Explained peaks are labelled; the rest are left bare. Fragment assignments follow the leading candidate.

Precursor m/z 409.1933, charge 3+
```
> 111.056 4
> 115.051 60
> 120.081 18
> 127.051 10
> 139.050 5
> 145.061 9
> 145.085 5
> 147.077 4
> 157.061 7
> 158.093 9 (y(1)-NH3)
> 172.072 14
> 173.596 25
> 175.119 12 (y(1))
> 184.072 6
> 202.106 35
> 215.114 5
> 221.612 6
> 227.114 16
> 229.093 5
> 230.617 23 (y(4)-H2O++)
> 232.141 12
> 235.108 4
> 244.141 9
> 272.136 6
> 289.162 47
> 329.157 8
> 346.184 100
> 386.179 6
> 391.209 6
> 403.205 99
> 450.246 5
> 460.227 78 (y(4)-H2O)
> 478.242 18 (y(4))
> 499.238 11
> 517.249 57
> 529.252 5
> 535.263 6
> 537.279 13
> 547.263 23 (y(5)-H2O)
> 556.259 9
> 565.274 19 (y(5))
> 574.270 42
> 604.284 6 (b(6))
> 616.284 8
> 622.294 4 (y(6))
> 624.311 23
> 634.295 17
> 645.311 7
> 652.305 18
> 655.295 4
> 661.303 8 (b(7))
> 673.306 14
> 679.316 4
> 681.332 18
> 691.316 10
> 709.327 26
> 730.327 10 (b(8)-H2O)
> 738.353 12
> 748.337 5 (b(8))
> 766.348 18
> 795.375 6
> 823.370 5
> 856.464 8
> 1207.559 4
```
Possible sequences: {"QTGLGM[Oxidation]GSTMAR": "85%", "AIGM[Oxidation]GTSGSLC[Carbamidomethyl]R": "5%"}
The evidence is split between these peptides.
Mods: oxidation on M6 | Chemical formula: C47H84N16O18S2 | Calculated monoisotopic mass: 1224.5591 Da | Explained intensity: 20% | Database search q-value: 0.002 | Source protein: Solute carrier family 22 member 6 (Slc22a6, Q8VC69) | Stretches of unproven order: Q1-M6, T9-A11

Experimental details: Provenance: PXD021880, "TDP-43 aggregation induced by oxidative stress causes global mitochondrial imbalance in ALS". Taxonomy: Mus musculus. The protein sample was treated with trypsin for digestion. The instrument was Q Exactive HF. Where isotope peaks gave a fragment's charge, it was converted to its singly charged m/z.